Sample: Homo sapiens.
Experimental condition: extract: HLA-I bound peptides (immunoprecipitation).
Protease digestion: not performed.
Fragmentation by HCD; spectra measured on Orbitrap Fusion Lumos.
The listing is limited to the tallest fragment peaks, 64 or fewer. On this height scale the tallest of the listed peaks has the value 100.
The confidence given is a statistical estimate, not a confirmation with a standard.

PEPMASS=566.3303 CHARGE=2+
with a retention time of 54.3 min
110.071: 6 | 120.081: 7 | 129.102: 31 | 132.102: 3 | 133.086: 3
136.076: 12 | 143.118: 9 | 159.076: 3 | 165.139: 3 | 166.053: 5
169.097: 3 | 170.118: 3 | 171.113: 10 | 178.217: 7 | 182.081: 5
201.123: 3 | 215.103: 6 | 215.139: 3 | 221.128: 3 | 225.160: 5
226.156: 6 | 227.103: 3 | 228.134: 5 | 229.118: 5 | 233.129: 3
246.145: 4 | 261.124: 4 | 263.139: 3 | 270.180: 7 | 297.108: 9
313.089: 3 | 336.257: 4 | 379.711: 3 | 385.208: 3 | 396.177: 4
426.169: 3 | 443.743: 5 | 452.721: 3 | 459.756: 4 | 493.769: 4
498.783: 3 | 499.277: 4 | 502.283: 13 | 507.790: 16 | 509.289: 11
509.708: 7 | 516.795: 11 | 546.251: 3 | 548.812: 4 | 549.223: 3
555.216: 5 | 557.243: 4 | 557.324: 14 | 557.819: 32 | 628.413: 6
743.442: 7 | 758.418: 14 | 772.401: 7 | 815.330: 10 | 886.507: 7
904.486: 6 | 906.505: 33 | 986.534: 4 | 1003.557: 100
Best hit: KPYDRLLQV - 0.99
Formula: C52H86N14O14; Precursor error: +1.1 ppm; From protein: Glutamate receptor-interacting protein 1 (GRIP1, Q9Y3R0); Location: 1046-1054; Taxon: Homo sapiens; Residues whose order the peaks leave open: R5-L7
Fragment assignments:
- 136.076: imm. Y
- 226.156: b2
- 228.134: y2-18
- 229.118: y2-17
- 233.129: internal PY-28
- 246.145: y2
- 261.124: internal PY
- 493.769: y8-17^2
- 498.783: b8-18^2
- 499.277: b8-17^2
- 502.283: y8^2
- 507.790: b8^2
- 557.324: parent-18^2
- 557.819: parent-17^2
- 628.413: y5
- 743.442: y6
- 758.418: internal PYDRLL
- 886.507: b7
- 906.505: y7
- 986.534: y8-17
- 1003.557: y8